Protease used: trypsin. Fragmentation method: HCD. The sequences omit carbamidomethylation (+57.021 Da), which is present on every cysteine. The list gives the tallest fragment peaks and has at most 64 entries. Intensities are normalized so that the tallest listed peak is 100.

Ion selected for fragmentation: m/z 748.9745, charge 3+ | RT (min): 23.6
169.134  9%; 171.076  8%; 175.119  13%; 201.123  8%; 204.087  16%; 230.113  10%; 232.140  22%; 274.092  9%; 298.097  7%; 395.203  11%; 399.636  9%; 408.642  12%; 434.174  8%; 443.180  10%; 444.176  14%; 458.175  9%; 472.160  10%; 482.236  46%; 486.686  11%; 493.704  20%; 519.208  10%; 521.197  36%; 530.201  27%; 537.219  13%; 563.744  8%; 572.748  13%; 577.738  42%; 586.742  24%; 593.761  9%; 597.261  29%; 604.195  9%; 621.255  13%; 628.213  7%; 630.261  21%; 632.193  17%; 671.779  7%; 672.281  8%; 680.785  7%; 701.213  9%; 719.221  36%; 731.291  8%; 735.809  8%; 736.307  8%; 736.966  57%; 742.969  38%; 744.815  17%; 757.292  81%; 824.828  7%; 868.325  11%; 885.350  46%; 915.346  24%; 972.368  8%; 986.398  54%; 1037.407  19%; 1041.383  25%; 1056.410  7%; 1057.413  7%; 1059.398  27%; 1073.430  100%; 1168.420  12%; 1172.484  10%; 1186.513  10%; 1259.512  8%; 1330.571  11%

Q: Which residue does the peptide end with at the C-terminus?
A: R = arginine.

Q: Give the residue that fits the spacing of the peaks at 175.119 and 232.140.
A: Observed 57.021, residue mass 57.021, matched to glycine (G).

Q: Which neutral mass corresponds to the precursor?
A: 2243.902 Da [(m/z − 1.00728) × 3].

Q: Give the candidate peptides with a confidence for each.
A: SSCHCSPVGSLSTQCDSYGR
Confidence in the match: confident, 99%
Alternatives: none found

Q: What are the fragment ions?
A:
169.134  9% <?>; 171.076  8% <?>; 175.119  13% <y1>; 201.123  8% <SL internal>; 204.087  16% <?>; 230.113  10% <TQ internal>; 232.140  22% <y2>; 274.092  9% <?>; 298.097  7% <CH internal>; 395.203  11% <y3>; 399.636  9% <b7-H2O^2>; 408.642  12% <b7^2>; 434.174  8% <y7-H2O^2>; 443.180  10% <y7^2>; 444.176  14% <?>; 458.175  9% <b8^2>; 472.160  10% <b4>; 482.236  46% <y4>; 486.686  11% <b9^2>; 493.704  20% <y8^2>; 519.208  10% <?>; 521.197  36% <b10-H2O^2>; 530.201  27% <b10^2>; 537.219  13% <y9^2>; 563.744  8% <?>; 572.748  13% <?>; 577.738  42% <b11-H2O^2>; 586.742  24% <b11^2>; 593.761  9% <y10^2>; 597.261  29% <y5>; 604.195  9% <a5>; 621.255  13% <b12-H2O^2>; 628.213  7% <?>; 630.261  21% <b12^2>; 632.193  17% <b5>; 671.779  7% <b13-H2O^2>; 672.281  8% <b13-H2O^2 13C>; 680.785  7% <b13^2>; 701.213  9% <b6-H2O>; 719.221  36% <b6>; 731.291  8% <?>; 735.809  8% <b14-H2O^2>; 736.307  8% <b14-NH3^2>; 736.966  57% <?>; 742.969  38% <precursor-H2O^3>; 744.815  17% <b14^2>; 757.292  81% <y6>; 824.828  7% <b15^2>; 868.325  11% <y7-NH3>; 885.350  46% <y7>; 915.346  24% <b8>; 972.368  8% <b9>; 986.398  54% <y8>; 1037.407  19% <?>; 1041.383  25% <b10-H2O>; 1056.410  7% <y9-NH3>; 1057.413  7% <y9-NH3 13C>; 1059.398  27% <b10>; 1073.430  100% <y9>; 1168.420  12% <?>; 1172.484  10% <b11>; 1186.513  10% <y10>; 1259.512  8% <b12>; 1330.571  11% <y12>

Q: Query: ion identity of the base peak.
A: That peak, m/z 1073.430, is y9: the last 9 residues (STQCDSYGR), charge 1+.

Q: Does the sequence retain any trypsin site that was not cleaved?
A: It has none.

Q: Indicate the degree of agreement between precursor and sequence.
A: Using the theoretical m/z of 748.9737, one obtains an error of +1.0 ppm.

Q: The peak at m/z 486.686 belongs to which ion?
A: The ion observed at m/z 486.686 is b9^2. It represents the first 9 residues (SSCHCSPVG), charge 2+.